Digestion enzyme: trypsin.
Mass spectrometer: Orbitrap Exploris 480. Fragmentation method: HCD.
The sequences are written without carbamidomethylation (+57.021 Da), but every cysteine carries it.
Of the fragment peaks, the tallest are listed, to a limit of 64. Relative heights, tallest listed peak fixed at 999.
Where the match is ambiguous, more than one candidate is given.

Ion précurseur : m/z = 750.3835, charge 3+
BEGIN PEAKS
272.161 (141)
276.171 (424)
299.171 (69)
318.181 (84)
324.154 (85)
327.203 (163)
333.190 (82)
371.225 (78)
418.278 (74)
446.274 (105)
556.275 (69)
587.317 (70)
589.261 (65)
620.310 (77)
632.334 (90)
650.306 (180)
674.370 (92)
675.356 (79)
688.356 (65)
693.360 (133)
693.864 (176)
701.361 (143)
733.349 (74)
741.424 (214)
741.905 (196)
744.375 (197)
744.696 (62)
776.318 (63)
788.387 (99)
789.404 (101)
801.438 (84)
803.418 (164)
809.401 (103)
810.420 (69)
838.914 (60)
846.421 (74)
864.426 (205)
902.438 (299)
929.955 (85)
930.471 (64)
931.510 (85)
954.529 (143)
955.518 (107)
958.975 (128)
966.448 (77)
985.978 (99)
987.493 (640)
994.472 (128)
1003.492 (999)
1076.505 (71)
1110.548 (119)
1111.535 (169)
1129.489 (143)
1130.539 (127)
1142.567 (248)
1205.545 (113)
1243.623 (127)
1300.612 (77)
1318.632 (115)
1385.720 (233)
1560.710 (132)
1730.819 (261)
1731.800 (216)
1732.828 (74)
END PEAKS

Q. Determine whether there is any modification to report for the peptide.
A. No modifications to list.

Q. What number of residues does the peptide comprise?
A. Residues: 20.

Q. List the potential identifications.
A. FKGLGEMTPDELKETTLDPK
Confidence: secure, 99%
Other contenders: none found

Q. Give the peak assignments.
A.
b18++	1003.49
y18++	987.49
b2	276.17
y16++	902.44
y12	1385.72
b8	864.43
parent-H2O+++	744.38
y12++ isotope	693.86
y7	803.42
y19+++	701.36
y12++	693.36
y17++	958.98
b18-H2O++	994.47
b12	1318.63
b11	1205.55
b4	446.27
y14++	809.40
b14++	788.39
y6	674.37
b6	632.33
y8	931.51
b3	333.19
internal ELK	371.23
b12-H2O	1300.61
b8-H2O	846.42
a4	418.28
b10	1076.51
y10++	587.32
parent-NH3+++	744.70
b15++	838.91